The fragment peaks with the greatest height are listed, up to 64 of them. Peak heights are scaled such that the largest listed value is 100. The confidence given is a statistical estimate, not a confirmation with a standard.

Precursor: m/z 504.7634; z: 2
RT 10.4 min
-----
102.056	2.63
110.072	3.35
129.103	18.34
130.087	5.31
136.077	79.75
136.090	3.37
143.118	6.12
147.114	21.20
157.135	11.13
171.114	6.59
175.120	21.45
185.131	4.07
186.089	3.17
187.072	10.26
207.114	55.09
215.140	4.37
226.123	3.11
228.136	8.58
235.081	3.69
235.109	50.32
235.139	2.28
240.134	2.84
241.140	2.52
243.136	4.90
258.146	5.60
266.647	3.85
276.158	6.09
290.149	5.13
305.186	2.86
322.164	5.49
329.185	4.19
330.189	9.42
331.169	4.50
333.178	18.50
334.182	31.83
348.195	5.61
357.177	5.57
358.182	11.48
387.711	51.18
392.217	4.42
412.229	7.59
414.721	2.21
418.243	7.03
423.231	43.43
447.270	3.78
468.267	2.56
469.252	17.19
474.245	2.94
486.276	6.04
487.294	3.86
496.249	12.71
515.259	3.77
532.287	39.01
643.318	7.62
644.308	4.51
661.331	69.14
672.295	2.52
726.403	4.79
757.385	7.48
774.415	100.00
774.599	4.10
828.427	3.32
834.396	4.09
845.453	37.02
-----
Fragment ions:
y1: 175.120
y2: 290.149
y3: 418.243
y4: 532.287
y4(2+): 266.647
y5: 661.331
y5(2+): 331.169
y6: 774.415
y6(2+): 387.711
y7: 845.453
y7(2+): 423.231
b2: 235.109
b3: 348.195
b7: 834.396
y4-NH3: 515.259
y5-H2O: 643.318
y5-NH3: 644.308
y5-H2O(2+): 322.164
y6-NH3: 757.385
y7-NH3: 828.427
y7-NH3(2+): 414.721
a2: 207.114
prec-NH3(2+): 496.249
internal-AL-CO: 157.135
internal-AL: 185.131
internal-LE-CO: 215.140
internal-LE: 243.136
internal-LEN: 357.177
Imm-E: 102.056
Imm-Y: 136.077
Top candidate: YALENKDR
ID confidence: 0.99
Mods: none; Formula: C43H69N13O15; Calculated mass: 1007.5036 Da; Intensity explained: 72%; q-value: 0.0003; Protein match: Small ribosomal subunit protein uS19 (rpsS, A0A4P6I3I0); Termini: one end was not made by the enzyme

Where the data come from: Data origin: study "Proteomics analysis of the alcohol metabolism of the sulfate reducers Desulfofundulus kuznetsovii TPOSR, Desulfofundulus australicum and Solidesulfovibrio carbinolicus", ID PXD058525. The sample was digested using trypsin. The peptide ions were fragmented by HCD; the mass spectrometer was Orbitrap Exploris 480.